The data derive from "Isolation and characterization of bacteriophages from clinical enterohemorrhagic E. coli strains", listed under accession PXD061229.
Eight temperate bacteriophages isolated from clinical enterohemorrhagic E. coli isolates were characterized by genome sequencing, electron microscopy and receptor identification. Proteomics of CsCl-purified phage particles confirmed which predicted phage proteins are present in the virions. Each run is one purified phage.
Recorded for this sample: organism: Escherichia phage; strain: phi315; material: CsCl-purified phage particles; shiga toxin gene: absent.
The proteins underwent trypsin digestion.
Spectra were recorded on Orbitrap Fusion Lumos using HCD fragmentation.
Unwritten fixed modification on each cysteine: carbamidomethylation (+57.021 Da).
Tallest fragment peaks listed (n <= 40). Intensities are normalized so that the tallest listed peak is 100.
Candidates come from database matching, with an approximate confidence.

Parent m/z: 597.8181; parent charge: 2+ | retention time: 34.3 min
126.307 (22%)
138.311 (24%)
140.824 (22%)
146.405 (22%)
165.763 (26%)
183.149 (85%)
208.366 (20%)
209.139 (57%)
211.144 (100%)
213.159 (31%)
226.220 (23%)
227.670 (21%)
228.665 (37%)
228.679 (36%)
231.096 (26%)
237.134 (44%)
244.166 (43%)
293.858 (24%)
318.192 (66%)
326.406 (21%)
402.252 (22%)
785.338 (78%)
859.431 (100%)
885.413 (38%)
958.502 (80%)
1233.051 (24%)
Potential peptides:
#1 HVVPMDVIER, probability 60%
Identified fragments: 859.431 is y7 | 958.502 is y8 | 318.192 is b3-H2O | 209.139 is a2 | 237.134 is b2